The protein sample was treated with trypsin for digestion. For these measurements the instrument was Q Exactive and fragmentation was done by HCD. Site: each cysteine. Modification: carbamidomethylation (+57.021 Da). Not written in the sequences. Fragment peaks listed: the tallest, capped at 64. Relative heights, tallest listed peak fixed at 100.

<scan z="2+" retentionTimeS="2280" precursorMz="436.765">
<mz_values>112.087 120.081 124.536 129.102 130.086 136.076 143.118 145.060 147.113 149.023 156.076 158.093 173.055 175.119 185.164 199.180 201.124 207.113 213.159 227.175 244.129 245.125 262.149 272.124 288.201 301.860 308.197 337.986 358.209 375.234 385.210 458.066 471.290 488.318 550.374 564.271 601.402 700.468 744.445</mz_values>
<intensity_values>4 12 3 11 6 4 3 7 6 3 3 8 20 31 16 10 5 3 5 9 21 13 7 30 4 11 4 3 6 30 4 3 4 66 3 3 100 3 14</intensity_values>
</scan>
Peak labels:
175.12 → y1
262.15 → y2
375.23 → y3
488.32 → y4
601.40 → y5
700.47 → y6
173.06 → b2
272.12 → b3
385.21 → b4
158.09 → y1-NH3
245.13 → y2-NH3
358.21 → y3-NH3
471.29 → y4-NH3
145.06 → a2
244.13 → a3
185.16 → internal-VI-CO
199.18 → internal-IL-CO
201.12 → internal-LS
213.16 → internal-VI
227.18 → internal-IL
112.09 → immonium R-NH3
Candidate peptides: {"DGVILLSR": 0.99}
Theoretical neutral mass: 871.5127 Da | Matched intensity: 80% | Bonds covered: 6 of 7 | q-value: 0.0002 | Measured neutral mass: 871.515 Da